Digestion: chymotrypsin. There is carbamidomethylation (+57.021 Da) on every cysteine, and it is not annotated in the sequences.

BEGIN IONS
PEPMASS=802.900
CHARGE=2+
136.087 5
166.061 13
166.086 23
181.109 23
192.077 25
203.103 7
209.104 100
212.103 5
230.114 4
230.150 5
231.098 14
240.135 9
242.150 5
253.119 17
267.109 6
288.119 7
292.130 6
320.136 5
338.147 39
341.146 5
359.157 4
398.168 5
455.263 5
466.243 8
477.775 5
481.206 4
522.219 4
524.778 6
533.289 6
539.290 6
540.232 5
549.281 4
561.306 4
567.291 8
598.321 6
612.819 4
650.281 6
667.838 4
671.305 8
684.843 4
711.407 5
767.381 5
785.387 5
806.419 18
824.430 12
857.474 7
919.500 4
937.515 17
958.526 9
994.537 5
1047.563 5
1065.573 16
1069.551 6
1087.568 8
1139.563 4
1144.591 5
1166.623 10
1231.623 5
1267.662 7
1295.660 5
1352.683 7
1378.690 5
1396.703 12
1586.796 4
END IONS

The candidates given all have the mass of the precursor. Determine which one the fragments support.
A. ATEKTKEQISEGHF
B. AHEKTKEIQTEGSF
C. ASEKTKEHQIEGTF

B: AHEKTKEIQTEGSF.

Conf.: 0.99
Labelled peaks: 166.086 -> y1 +F | 253.119 -> y2 +S | 540.232 -> y5 +TEG | 1139.563 -> y10 | 1267.662 -> y11 +K | 1396.703 -> y12 +E | 767.381 -> y13++ +H | 209.104 -> b2 +AH | 338.147 -> b3 +E | 466.243 -> b4 +K | 567.291 -> b5 +T | 824.430 -> b7 +KE | 937.515 -> b8 +I | 1065.573 -> b9 +Q | 533.289 -> b9++ | 1166.623 -> b10 +T | 1295.660 -> b11 +E | 1352.683 -> b12 +G | 292.130 -> y3-H2O | 522.219 -> y5-H2O | 650.281 -> y6-H2O | 1378.690 -> y12-H2O | 320.136 -> b3-H2O | 549.281 -> b5-H2O | 806.419 -> b7-H2O | 919.500 -> b8-H2O | 1047.563 -> b9-H2O | 524.778 -> b9-NH3++ | 667.838 -> b12-H2O++ | 181.109 -> a2 | 203.103 -> internal-TE-CO | 212.103 -> internal-QT-H2O | 230.114 -> internal-QT | 230.150 -> internal-KT | 231.098 -> internal-TE | 242.150 -> internal-IQ | 267.109 -> internal-HE | 288.119 -> internal-TEG | 341.146 -> internal-QTE-H2O | 359.157 -> internal-QTE